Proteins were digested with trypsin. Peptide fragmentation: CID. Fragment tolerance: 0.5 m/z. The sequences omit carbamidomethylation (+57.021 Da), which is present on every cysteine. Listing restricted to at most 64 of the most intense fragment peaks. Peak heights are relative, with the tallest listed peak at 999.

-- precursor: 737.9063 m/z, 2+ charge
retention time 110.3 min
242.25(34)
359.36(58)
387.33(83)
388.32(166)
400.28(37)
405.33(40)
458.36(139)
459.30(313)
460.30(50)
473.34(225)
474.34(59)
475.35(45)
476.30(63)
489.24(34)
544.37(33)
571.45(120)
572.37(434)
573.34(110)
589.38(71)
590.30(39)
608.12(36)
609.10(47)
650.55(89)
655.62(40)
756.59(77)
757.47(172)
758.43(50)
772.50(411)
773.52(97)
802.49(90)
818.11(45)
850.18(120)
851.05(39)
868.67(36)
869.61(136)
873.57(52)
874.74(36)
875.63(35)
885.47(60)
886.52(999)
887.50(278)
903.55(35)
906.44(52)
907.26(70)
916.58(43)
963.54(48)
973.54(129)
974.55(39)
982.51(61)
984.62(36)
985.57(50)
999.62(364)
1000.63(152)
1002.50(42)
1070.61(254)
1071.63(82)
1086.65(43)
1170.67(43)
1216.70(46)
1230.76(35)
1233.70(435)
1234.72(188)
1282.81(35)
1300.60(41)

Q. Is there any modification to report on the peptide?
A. The answer is no.

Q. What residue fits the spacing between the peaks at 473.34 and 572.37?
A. It works out to 99.03, which fits valine (V) (residue mass 99.07).

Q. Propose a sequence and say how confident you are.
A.
1. QIYALNAEVNALR, very strong, 99%

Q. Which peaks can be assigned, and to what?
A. 242.25 [b2], 359.36 [y3], 387.33 [b3-H2O], 388.32 [b3-NH3], 405.33 [b3], 458.36 [b4-H2O], 459.30 [b4-NH3], 460.30 [b4-NH3 iso1], 473.34 [y4], 474.34 [y4 iso1], 476.30 [b4], 571.45 [b5-H2O], 572.37 [y5], 573.34 [y5 iso1], 589.38 [b5], 756.59 [b7-H2O], 757.47 [b7-NH3], 758.43 [b7-NH3 iso1], 772.50 [y7], 773.52 [y7 iso1], 885.47 [b8-H2O], 886.52 [y8], 887.50 [y8 iso1], 903.55 [b8], 982.51 [y9-NH3], 984.62 [b9-H2O], 985.57 [b9-NH3], 999.62 [y9], 1000.63 [y9 iso1], 1002.50 [b9], 1070.61 [y10], 1071.63 [y10 iso1], 1170.67 [b11-NH3], 1216.70 [y11-NH3], 1233.70 [y11], 1234.72 [y11 iso1], 1282.81 [b12-H2O], 1300.60 [b12]